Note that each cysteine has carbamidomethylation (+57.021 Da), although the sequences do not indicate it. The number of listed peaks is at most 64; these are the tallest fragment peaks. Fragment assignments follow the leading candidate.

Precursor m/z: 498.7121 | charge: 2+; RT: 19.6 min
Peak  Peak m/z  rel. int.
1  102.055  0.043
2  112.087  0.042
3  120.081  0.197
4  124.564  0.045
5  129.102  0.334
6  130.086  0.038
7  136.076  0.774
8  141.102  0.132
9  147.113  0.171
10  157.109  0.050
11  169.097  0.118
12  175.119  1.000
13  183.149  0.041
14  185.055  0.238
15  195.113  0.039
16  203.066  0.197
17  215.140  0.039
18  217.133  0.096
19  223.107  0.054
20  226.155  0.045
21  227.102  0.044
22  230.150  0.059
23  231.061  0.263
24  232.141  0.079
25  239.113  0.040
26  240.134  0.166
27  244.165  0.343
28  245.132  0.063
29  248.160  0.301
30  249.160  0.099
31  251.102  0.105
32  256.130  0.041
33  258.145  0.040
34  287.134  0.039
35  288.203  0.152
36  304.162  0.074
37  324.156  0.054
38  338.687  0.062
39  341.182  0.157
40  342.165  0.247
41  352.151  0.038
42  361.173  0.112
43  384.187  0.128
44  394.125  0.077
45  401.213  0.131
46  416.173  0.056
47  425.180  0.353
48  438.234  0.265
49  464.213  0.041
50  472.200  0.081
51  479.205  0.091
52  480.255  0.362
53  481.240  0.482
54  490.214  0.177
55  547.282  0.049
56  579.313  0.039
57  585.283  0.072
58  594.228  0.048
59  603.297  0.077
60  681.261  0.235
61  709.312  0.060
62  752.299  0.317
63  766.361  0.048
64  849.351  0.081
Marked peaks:
m/z 175.119: y1 +R
m/z 232.141: y2 +G
m/z 479.205: y4 +SC
m/z 594.228: y5 +D
m/z 681.261: y6 +S
m/z 752.299: y7 +A
m/z 849.351: y8 +P
m/z 425.180: y8^2
m/z 157.109: y1-H2O
m/z 416.173: y8-H2O^2
m/z 217.133: a2
m/z 256.130: int. PAS
m/z 112.087: Imm-R-NH3
m/z 120.081: Imm-F
ID: FPASDSCGR, almost certain, 99%
Monoisotopic mass: 995.4131 Da; Backbone bonds with an ion: 7 of 8; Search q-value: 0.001; Source protein: Galactose oxidase-like Early set domain-containing protein (AXG93_4804s1150, A0A176VMA7); Residues: 312-320; Species: Marchantia polymorpha; Precursor neutral mass: 995.410 Da; Order taken from the database: S6-C7

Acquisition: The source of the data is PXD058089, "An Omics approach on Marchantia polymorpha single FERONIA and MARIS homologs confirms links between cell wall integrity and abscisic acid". Species sampled: Marchantia polymorpha. The sample: run type: fraction series; material: thallus with rhizoids; pooled conditions: Tak-1, Tak-2, Mpfer-1, Mpmri-1; extract: strong cation exchange fractionation; fraction: SCX fraction 5. Protein digestion was performed with trypsin. The fragmentation method was HCD, and the measurements were made on Q Exactive Plus.